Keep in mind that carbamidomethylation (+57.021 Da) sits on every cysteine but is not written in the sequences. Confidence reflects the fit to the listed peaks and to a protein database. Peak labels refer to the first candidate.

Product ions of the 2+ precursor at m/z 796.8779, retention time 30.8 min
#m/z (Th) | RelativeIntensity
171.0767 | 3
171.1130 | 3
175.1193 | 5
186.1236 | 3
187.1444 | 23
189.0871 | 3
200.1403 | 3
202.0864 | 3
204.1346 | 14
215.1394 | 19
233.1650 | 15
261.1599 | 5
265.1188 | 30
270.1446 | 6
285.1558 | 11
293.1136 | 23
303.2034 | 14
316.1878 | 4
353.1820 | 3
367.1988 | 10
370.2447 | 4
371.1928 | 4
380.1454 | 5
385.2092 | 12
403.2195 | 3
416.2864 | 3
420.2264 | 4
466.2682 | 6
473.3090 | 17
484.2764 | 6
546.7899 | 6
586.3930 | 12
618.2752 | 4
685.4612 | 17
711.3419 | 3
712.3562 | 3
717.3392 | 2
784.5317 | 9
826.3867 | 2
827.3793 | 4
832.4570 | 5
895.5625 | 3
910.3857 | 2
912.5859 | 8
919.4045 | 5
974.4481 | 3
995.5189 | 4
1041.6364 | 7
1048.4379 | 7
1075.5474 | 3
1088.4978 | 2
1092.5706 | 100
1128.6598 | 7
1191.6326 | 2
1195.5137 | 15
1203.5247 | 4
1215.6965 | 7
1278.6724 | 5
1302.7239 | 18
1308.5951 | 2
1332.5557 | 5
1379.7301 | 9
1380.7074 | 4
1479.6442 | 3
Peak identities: 175.1193 (y1); 919.4045 (y7); 1048.4379 (y8); 1195.5137 (y9); 1308.5951 (y10); 171.1130 (b2); 285.1558 (b3)
Top hit: IGNIFEDEELEER
Conf.: 90%
Mods: none; Calculated mass: 1591.7366 Da; Intensity explained: 9%; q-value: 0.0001; Neutral mass: 1591.741 Da

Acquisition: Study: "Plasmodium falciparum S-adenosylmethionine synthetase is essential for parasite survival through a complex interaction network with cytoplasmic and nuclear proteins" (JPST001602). The proteins had been digested by trypsin. The spectra were recorded with HCD fragmentation.